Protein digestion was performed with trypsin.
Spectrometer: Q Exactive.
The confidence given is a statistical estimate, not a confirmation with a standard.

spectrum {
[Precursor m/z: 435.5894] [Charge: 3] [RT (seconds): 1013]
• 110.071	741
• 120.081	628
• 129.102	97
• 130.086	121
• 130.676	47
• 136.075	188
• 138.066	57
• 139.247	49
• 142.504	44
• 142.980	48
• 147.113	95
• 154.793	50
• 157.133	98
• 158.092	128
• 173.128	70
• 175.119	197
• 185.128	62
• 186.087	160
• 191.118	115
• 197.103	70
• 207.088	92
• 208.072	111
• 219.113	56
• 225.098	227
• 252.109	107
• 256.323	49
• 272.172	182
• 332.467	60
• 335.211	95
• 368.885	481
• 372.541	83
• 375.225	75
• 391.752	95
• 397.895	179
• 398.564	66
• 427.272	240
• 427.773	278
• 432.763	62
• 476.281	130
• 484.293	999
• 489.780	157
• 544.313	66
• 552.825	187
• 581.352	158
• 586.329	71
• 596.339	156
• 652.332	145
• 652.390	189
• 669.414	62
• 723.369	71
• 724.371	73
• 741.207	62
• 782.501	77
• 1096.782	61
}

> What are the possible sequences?
* LSHNALAGLRPR 99%

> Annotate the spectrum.
| m/z | ion |
|---|---|
| 175.119 | y(1)+ |
| 272.172 | y(2)+ |
| 669.414 | y(6)+ |
| 335.211 | y(6)++ |
| 782.501 | y(7)+ |
| 391.752 | y(7)++ |
| 427.272 | y(8)++ |
| 484.293 | y(9)++ |
| 552.825 | y(10)++ |
| 368.885 | y(10)+++ |
| 596.339 | y(11)++ |
| 397.895 | y(11)+++ |
| 158.092 | y(1)-NH3+ |
| 581.352 | y(5)-NH3+ |
| 652.390 | y(6)-NH3+ |
| 544.313 | y(10)-NH3++ |
| 173.128 | a(2)+ |
| 157.133 | internal-AL-CO |
| 185.128 | internal-AL |
| 186.087 | internal-NA |
| 197.103 | internal-SH-CO |
| 207.088 | internal-SH-H2O |
| 225.098 | internal-SH |
| 252.109 | internal-HN |
| 110.071 | imm(H) |